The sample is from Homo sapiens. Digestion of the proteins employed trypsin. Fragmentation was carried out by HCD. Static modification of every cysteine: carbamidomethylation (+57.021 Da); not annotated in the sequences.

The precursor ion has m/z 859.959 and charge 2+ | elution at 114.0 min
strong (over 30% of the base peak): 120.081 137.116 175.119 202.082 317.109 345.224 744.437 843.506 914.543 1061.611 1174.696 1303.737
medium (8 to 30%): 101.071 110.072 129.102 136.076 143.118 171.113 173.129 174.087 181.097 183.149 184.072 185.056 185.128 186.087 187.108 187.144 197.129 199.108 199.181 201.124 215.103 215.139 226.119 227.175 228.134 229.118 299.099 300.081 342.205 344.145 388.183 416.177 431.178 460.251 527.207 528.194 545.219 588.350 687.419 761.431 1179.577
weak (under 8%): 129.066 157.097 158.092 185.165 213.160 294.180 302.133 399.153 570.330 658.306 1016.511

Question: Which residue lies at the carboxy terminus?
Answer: R (arginine).

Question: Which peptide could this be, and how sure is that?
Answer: NSDVEIFAVGVKDAVR
Estimated confidence: almost certain, 99%

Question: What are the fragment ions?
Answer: [(175.12, "y1"), (345.22, "y3"), (460.25, "y4"), (588.35, "y5"), (687.42, "y6"), (744.44, "y7"), (843.51, "y8"), (914.54, "y9"), (1061.61, "y10"), (1174.70, "y11"), (1303.74, "y12"), (202.08, "b2"), (317.11, "b3"), (416.18, "b4"), (545.22, "b5"), (658.31, "b6"), (158.09, "y1-NH3"), (570.33, "y5-H2O"), (184.07, "b2-H2O"), (185.06, "b2-NH3"), (299.10, "b3-H2O"), (300.08, "b3-NH3"), (399.15, "b4-NH3"), (527.21, "b5-H2O"), (528.19, "b5-NH3"), (174.09, "a2"), (388.18, "a4"), (129.10, "internal VG-CO"), (143.12, "internal AV-CO"), (157.10, "internal VG"), (171.11, "internal AV"), (187.11, "internal DV-CO"), (201.12, "internal VE-CO"), (215.10, "internal DV"), (228.13, "internal AVG"), (229.12, "internal VE"), (302.13, "internal SDV"), (342.21, "internal VEI"), (344.15, "internal DVE"), (431.18, "internal SDVE"), (120.08, "F immonium")]

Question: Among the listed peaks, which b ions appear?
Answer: b2, b3, b4, b5 and b6.